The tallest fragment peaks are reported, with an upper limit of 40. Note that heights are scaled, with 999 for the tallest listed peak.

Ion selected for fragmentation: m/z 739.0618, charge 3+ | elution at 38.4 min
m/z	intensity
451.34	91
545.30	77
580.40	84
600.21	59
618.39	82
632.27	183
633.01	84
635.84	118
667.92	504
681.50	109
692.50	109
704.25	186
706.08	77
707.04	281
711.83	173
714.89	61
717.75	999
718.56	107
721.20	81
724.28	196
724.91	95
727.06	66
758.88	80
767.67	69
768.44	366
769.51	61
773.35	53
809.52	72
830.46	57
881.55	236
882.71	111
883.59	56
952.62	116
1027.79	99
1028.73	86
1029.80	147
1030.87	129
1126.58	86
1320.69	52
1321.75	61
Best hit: [TMTpro]-SM[Oxidation]AYGPAQHAISTEK[TMTpro] (very strong)
Modifications: a TMTpro tag on the N-terminus, oxidation on M2 and a TMTpro tag on K15; Theoretical neutral mass: 2214.1600 Da; Share of listed intensity explained: 45%; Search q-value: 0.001; Taxon: Homo sapiens; Cleavage: one end was not made by the enzyme
Fragment matches: {"451.34": "y1", "545.30": "y7²⁺", "580.40": "y2", "632.27": "b9²⁺", "635.84": "y9-H2O²⁺", "667.92": "b10²⁺", "681.50": "y3", "724.28": "b11²⁺", "758.88": "b12-H2O²⁺", "768.44": "y4", "769.51": "y4 13C", "773.35": "b4", "809.52": "b13-H2O²⁺", "830.46": "b5", "881.55": "y5", "882.71": "y5 13C", "952.62": "y6", "1126.58": "b8"}

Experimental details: The sample material stems from Homo sapiens. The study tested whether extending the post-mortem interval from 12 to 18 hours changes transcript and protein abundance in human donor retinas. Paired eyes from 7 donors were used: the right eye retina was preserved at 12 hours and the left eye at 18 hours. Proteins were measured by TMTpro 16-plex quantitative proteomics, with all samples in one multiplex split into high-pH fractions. The sample: material: retina (macular punch inferior to fovea); mixed in multiplex: post-mortem interval 12 h and 18 h, 7 donors; fraction: high pH fraction 25% acetonitrile. Digest: trypsin. Peptides were fragmented with CID and the spectra were recorded on Orbitrap Eclipse. Low-resolution MS/MS; allow 0.5 m/z on fragment masses.